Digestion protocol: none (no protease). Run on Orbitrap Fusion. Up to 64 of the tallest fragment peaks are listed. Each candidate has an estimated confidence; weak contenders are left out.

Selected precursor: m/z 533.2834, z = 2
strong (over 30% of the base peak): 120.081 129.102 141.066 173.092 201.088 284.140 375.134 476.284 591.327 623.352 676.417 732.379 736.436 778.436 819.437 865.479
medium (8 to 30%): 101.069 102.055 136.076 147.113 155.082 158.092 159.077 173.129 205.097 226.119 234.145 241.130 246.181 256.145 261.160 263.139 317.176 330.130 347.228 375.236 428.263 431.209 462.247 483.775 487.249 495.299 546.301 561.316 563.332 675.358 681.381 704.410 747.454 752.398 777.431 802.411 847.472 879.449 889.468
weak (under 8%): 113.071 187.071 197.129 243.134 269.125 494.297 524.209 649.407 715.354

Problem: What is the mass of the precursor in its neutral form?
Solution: 1064.552 Da, where the mass equals 2 times (m/z − 1.00728).

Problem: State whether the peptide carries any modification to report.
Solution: No, nothing to report.

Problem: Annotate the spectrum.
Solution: 375.24 (y3) | 476.28 (y4) | 623.35 (y5) | 736.44 (y6) | 865.48 (y7) | 201.09 (b2) | 330.13 (b3) | 847.47 (y7-H2O) | 173.09 (a2) | 102.06 (imm E) | 120.08 (imm F)

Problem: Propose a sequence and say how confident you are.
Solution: AEELFTRSL
Conf.: confident, 99%
Could also be: none in contention
Probably mixed in: GEFGNVTRW, 2+, precursor 533.26. Ions: 187.07 (b2) | 205.10 (y1) | 462.25 (y3) | 561.32 (y4) | 675.36 (y5) | 732.38 (y6) | 879.45 (y7)